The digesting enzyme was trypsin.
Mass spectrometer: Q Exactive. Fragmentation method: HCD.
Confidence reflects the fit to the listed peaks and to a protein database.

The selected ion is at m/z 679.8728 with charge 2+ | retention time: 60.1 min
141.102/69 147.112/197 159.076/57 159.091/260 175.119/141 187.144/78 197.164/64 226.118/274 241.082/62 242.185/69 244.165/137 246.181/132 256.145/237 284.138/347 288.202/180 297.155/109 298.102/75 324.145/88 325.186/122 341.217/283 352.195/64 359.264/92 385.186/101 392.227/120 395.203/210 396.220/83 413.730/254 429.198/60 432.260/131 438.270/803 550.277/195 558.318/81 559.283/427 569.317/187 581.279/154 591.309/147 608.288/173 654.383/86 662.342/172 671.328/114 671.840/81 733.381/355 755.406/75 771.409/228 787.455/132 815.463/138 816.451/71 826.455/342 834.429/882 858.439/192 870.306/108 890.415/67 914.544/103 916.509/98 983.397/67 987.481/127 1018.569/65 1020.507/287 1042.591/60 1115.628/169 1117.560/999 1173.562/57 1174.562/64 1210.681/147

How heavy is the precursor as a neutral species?
M = (m/z − 1.00728) × 2 = 1357.731 Da.

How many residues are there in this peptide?
12 residues in total.

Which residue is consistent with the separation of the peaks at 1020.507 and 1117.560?
Observed 97.053, residue mass 97.053, matched to proline (P).

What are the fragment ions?
  175.12 y1 +R
  288.20 y2 +L
  591.31 y5 +SSE
  662.34 y6 +A
  733.38 y7 +A
  834.43 y8 +T
  1020.51 y9 +W
  1117.56 y10 +P
  559.28 y10++
  242.19 b2 +KI
  550.28 y10-H2O++
  385.19 internal PWT
  159.09 imm(W)

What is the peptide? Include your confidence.
KIPWTAASSELR, very strong, 99%

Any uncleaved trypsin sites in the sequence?
1 found, after K1.